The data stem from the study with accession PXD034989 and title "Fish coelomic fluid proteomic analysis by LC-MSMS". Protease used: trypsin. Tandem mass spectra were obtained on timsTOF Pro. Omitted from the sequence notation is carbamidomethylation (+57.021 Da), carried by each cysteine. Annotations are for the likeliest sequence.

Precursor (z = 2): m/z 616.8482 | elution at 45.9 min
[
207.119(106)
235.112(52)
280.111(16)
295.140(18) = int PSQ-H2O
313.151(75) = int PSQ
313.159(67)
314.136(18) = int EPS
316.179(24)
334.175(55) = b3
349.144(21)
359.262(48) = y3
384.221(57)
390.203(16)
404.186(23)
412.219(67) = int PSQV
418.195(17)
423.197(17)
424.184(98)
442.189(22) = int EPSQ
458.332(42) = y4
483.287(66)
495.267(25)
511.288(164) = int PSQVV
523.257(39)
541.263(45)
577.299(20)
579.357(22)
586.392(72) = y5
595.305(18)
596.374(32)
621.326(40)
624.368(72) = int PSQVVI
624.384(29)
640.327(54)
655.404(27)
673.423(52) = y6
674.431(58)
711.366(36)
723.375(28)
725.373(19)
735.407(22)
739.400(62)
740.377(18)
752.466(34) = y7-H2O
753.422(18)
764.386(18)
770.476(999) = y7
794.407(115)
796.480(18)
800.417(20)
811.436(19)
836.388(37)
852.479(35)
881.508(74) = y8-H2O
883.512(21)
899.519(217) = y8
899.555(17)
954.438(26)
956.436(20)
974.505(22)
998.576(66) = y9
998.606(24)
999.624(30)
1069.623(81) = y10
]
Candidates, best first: {"YAVEPSQVVIK": "very high, 99%"}
Formula: C57H93N13O17; Calculated monoisotopic mass: 1231.6812 Da; Matched intensity: 57%; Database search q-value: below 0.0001; Protein match: Zona pellucida sperm-binding protein 3 (LOC115157422, A0A674DGU2)